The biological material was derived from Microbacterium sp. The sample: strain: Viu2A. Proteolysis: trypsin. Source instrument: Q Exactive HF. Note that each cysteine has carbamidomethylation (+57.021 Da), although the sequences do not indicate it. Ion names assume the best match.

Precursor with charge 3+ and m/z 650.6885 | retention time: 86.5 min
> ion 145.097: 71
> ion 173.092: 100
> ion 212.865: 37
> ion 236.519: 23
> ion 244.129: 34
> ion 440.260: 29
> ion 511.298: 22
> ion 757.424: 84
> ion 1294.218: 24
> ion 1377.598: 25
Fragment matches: 757.42 (y(7)), 173.09 (b(2) +TA), 244.13 (b(3) +A), 145.10 (a(2))
Candidate sequences:
1) TAALVAGFPEHVPGVTIDR, probability 0.60
2) another sequence or form, probability 0.40
Observed mass: 1949.044 Da